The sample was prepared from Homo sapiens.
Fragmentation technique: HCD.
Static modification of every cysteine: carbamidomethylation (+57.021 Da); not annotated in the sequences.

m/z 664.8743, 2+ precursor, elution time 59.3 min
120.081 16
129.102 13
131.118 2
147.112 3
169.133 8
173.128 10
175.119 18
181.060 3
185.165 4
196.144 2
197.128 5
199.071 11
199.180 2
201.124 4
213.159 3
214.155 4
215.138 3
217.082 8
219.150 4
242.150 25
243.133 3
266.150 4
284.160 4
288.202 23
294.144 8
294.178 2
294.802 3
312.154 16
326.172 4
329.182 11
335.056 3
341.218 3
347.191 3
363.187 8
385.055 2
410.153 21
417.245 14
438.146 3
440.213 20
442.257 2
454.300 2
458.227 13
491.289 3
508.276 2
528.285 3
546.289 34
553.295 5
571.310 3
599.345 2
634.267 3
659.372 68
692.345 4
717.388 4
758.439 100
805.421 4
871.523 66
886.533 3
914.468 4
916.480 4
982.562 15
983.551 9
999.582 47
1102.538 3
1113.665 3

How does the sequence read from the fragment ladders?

The precursor m/z of 664.8743 at charge 2+ translates to a neutral mass of 1327.734 Da.

y ions, from the C-terminus, starting at water plus a proton (19.018):
y1 175.119: +156.101 = R
y2 288.202: +113.083 = L/I
y3 417.245: +129.043 = E
y4 546.289: +129.044 = E
y5 659.372: +113.083 = L/I
y6 758.439: +99.067 = V
y7 871.523: +113.084 = L/I
y8 999.582: +128.059 = Q
Gap from the last y ion to MH+: 329.16 = an unread stretch

b ions in order from the N-terminus, measured from a proton (1.007):
b2 217.082: +216.075 = a gap consistent with D + T, or E + S
b4 458.227: +241.145 = a gap consistent with L/I + Q
b5 571.310: +113.083 = L/I

Between the cleavages of b 217.082 and y 999.582, by the precursor mass: 113.08 = L/I

Putting the steps together: [gap 216.075]LQLVLEELR. This is not a full sequence. Any L could be I.

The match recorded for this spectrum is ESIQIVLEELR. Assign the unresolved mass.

- ES: calculated 216.075, observed 216.075
The whole peptide comes to 1327.735 Da, against 1327.734 measured.

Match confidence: very high, 99%
Peaks accounted for:
mz,ion
173.128,internal SI-CO
175.119,y1
185.165,internal IV-CO
199.071,b2-H2O
201.124,internal SI
213.159,internal IV
214.155,internal IQ-CO
215.138,internal LE-CO
217.082,b2
242.150,internal IQ
243.133,internal LE
288.202,y2
312.154,b3-H2O
329.182,internal SIQ
341.218,internal QIV
417.245,y3
440.213,b4-H2O
454.300,internal IQIV
458.227,b4
491.289,y8-H2O++
546.289,y4
553.295,b5-H2O
571.310,b5
659.372,y5
758.439,y6
871.523,y7
982.562,y8-NH3
999.582,y8